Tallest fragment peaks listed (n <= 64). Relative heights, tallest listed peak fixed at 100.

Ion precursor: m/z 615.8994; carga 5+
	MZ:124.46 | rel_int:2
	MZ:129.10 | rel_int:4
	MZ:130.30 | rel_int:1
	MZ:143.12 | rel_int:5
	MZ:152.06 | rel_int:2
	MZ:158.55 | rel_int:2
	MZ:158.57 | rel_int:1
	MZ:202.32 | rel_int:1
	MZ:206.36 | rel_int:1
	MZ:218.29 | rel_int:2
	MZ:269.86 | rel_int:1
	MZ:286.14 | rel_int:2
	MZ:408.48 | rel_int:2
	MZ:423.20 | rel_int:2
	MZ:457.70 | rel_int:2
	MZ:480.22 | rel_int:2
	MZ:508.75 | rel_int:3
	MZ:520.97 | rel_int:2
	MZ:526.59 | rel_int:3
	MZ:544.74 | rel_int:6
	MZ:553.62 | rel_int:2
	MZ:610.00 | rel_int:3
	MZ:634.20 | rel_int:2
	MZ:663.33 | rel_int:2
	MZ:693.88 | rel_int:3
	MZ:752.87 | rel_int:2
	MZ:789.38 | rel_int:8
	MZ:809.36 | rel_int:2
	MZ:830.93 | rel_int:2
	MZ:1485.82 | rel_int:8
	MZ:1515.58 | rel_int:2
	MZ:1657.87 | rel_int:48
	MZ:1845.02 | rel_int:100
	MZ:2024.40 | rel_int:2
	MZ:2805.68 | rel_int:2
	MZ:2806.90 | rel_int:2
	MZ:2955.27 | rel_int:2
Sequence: LHVHDENNEC[Carbamidomethyl]GIGDVVEIREC[Carbamidomethyl]RPLSK
Confidence: fairly high, 90%
Mods: carbamidomethylation on C10 and carbamidomethylation on C21; Mass error: -1.8 ppm; Explained intensity: 34%; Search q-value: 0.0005; Source protein: Small ribosomal subunit protein uS17 (rpsQ, P0AG65); Position in protein: 44-69; Organism: Escherichia coli; Observed mass: 3074.461 Da; Order not shown by the fragments: L1-N7, G11-I12, G13-D14, V16-K26
Peak assignments:
| m/z | ion |
|---|---|
| 129.10 | y1-H2O |
| 286.14 | int(IGD) |
| 423.20 | b7^2+ |
| 480.22 | b8^2+ |
| 544.74 | b9^2+ |
| 610.00 | y16^3+ |
| 663.33 | y17^3+ |
| 693.88 | y11^2+ |
| 1485.82 | y12 |
| 1657.87 | y14 |

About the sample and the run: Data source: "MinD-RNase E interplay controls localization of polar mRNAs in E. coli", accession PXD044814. Organism of origin: Escherichia coli. Recorded for this sample: strain: chi1488 (minicell-producing); material: minicells (cell poles); extract: anti-GFP pull-down of MS2-GFP-bound RNA, on-bead tryptic digest. Proteins were proteolysed with trypsin. Instrument: Q Exactive Plus. Fragments with a clear isotope pattern were recalculated as singly charged ions.